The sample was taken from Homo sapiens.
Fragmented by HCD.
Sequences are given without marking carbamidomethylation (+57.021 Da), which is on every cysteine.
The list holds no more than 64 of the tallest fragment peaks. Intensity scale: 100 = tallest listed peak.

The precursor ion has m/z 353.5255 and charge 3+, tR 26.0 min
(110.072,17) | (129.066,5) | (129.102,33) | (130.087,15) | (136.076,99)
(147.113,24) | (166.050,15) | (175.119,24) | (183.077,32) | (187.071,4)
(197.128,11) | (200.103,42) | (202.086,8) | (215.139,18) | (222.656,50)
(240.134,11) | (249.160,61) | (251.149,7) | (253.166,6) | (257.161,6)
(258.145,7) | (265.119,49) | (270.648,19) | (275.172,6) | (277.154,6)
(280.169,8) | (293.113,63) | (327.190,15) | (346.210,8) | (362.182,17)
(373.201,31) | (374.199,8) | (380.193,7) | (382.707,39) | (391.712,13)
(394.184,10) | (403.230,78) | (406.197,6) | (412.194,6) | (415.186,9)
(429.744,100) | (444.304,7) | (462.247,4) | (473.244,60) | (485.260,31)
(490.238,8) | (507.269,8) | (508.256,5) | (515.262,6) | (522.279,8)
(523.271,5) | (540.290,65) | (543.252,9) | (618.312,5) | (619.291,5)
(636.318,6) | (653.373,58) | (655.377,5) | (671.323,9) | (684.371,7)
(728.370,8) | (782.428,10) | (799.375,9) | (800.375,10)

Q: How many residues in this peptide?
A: It contains 9 residues.

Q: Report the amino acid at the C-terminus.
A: The residue is lysine (K).

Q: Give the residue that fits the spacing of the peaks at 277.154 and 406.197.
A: A difference of 129.043 is observed; it matches glutamate (E), residue mass 129.043.

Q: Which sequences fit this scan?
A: {"LYEIHGAQK": "almost certain"}

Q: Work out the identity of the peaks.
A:
- imm Y, 136.076
- y4, 403.230
- y5, 540.290
- int(YE), 293.113
- a2, 249.160
- y8^2+, 473.244
- y6, 653.373
- int(YE-CO), 265.119
- int(AQ), 200.103
- y7-H2O^2+, 382.707
- y1-H2O, 129.102
- y1, 147.113
- y5^2+, 270.648
- imm H, 110.072
- int(EIH-H2O), 362.182
- y6^2+, 327.190
- y1-NH3, 130.087
- y7^2+, 391.712
- int(HGAQ), 394.184
- y3, 346.210
- int(EIH), 380.193
- int(IH), 251.149
- y2-NH3, 258.145
- b2, 277.154
- y2, 275.172
- y2-H2O, 257.161
- b3, 406.197
- int(GA), 129.066

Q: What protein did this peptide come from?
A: Tyrosine-protein phosphatase non-receptor type 12 (PTPN12, Q05209), residues 300 to 308.

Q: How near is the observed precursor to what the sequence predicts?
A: Taking 353.5258 as the calculated m/z, the error equals -0.9 ppm.

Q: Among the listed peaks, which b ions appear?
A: b2 and b3.

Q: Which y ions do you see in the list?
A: y1, y2, y3, y4, y5, y6, y7 and y8.